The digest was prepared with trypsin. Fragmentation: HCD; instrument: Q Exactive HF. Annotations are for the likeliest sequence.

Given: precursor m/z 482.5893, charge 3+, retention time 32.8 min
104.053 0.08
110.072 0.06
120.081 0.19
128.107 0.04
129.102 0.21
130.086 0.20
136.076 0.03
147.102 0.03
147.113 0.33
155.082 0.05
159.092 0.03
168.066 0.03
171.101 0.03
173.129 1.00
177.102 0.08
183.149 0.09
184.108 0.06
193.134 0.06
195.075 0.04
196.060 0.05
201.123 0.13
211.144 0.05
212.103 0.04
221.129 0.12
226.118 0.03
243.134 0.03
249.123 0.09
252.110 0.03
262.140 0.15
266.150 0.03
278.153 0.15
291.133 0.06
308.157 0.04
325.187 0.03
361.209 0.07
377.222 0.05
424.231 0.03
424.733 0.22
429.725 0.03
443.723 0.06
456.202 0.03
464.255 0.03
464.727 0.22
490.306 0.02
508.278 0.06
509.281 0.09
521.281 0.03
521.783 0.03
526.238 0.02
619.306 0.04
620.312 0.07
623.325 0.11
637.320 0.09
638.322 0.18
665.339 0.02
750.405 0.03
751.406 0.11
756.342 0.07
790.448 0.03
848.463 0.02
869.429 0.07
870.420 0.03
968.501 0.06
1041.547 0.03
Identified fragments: 147.113 is y1 +K | 278.153 is y2 +M | 377.222 is y3 +V | 490.306 is y4 +I | 790.448 is y7 +NSV | 464.255 is y8²⁺ +H | 1041.547 is y10 +GG | 521.281 is y10²⁺ | 623.325 is y12²⁺ +GF | 201.123 is b2 +SL | 129.102 is y1-H2O | 130.086 is y1-NH3 | 173.129 is a2 | 252.110 is internal HN | 104.053 is immonium M | 110.072 is immonium H | 120.081 is immonium F | 521.783 is y10²⁺ isotope
Suggested sequence: SLGFGGHNSVIVMK
How sure: 99%
Precursor error: -2.5 ppm; Share of listed intensity explained: 48%; Cleavages seen: 8 of 13; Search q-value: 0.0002; Termini: one end was not made by the enzyme